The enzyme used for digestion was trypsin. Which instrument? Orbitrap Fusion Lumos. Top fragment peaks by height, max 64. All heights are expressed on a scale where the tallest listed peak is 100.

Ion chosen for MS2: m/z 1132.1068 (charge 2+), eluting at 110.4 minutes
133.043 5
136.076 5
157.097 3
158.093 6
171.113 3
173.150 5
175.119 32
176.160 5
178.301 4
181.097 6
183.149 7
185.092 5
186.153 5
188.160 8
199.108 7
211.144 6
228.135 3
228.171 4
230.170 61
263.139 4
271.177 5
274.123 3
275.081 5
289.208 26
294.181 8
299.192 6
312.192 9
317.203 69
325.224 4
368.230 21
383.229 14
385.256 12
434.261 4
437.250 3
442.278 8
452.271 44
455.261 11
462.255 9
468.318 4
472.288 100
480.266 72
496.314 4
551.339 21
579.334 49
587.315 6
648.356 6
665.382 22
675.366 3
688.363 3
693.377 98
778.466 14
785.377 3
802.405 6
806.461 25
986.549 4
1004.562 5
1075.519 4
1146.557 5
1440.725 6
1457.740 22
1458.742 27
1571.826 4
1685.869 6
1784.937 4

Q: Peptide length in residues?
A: It contains 18 residues.

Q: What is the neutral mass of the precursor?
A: The m/z less the proton mass (1.00728), all multiplied by 2, is 2262.199 Da.

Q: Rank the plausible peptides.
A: [TMT6plex]-SYVNLPTIALC[Carbamidomethyl]NTDSPLR
Chance of being right: 99%
Also possible: none in contention

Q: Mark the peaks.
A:
mz,ion
175.119,y1
385.256,y3
472.288,y4
587.315,y5
688.363,y6
802.405,y7
1075.519,y9
1146.557,y10
1457.740,y13
317.203,b1
480.266,b2
579.334,b3
693.377,b4
806.461,b5
1004.562,b7
158.093,y1-NH3
271.177,y2-NH3
368.230,y3-NH3
455.261,y4-NH3
785.377,y7-NH3
1440.725,y13-NH3
462.255,b2-H2O
675.366,b4-H2O
986.549,b7-H2O
289.208,a1
452.271,a2
551.339,a3
665.382,a4
778.466,a5
157.097,int. SP-CO
171.113,int. PT-CO
181.097,int. PT-H2O
183.149,int. LP-CO
185.092,int. SP
199.108,int. PT
211.144,int. LP
228.135,int. NL
263.139,int. YV
274.123,int. LC[Carbamidomethyl]
275.081,int. C[Carbamidomethyl]N
294.181,int. LPT-H2O
312.192,int. LPT
383.229,int. PTIA
496.314,int. PTIAL
133.043,imm. C(cam)
136.076,imm. Y
230.170,tag ion
1458.742,y13 M+1

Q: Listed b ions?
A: b1, b2, b3, b4, b5 and b7.

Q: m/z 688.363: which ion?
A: The ion y6 gives the peak at m/z 688.363; it corresponds to the last 6 residues (TDSPLR), charge 1+.

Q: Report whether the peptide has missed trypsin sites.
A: Count: 0.

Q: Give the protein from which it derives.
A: Small ribosomal subunit protein uS2 (Rpsa, P14206), residues 138 to 155.